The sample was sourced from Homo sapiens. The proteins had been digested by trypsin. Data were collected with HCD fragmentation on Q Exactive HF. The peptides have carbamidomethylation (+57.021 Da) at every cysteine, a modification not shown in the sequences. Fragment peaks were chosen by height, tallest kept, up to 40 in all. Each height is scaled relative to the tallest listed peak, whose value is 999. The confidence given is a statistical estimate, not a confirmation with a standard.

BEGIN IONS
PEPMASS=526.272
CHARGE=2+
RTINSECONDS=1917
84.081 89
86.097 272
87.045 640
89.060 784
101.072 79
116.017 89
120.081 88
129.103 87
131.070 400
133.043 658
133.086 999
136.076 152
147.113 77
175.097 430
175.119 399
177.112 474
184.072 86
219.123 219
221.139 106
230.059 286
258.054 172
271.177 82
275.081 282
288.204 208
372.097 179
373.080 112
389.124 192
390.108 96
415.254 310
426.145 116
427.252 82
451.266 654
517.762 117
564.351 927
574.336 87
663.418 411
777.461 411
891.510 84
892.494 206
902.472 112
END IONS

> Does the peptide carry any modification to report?
The answer is no.

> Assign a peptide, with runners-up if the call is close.
CNNVLYIR
Confidence in the match: high, 99%

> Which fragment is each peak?
ion	m/z
immonium L/I	86.097
a1	133.043
immonium Y	136.076
y1	175.119
b2-NH3	258.054
y2-NH3	271.177
b2	275.081
y2	288.204
b3-NH3	372.097
b3	389.124
y3	451.266
precursor-NH3^2	517.762
y4	564.351
y5	663.418
y6	777.461
y7	891.510